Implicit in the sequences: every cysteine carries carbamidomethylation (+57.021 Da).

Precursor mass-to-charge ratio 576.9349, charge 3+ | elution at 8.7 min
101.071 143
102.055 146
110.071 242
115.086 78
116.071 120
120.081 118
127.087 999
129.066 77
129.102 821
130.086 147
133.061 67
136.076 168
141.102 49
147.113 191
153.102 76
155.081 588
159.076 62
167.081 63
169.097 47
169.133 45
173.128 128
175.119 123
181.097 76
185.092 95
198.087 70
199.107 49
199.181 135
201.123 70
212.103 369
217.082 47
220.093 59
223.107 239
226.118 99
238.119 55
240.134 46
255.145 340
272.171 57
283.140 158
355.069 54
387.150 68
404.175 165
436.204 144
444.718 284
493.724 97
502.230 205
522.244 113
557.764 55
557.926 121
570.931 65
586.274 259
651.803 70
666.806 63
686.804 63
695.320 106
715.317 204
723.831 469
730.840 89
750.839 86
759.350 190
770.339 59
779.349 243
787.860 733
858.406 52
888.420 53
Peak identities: int GA-CO 101.071; a2+ 127.087; int GA 129.066; y1+ 133.061; b2+ 155.081; int SA 159.076; int PS-H2O 167.081; int PS 185.092; b3+ 212.103; y2+ 220.093; int PGA 226.118; a4+ 255.145; b4+ 283.140; y4-NH3+ 387.150; y4+ 404.175; y8-NH3++ 436.204; y8++ 444.718; y9++ 502.230; y17+++ 557.926; prec-H2O+++ 570.931; y12++ 651.803; y13-NH3++ 686.804; y13++ 695.320; y14-NH3++ 715.317; y14++ 723.831; y15-NH3++ 750.839; y15++ 759.350; y16-NH3++ 779.349; y16++ 787.860; y8+ 888.420
Matches: {"GPGAGSALDDGRRDPSSN": "very high, 99%"}
Chemical formula: C67H109N25O29; Calculated mass: 1727.7823 Da; Precursor error: +0.3 ppm; Cleavages seen: 11 of 17; Protein: AP-2 complex subunit alpha-1 (AP2A1, O95782); Stretches of unproven order: A7-D9, G11-D14, P15-S16

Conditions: The sample under study is from Homo sapiens. Recorded for this sample: run type: fraction series; material: post-mortem brain tissue; clinical group: dementia; fraction: ERLIC fraction 12. Fragmentation by HCD.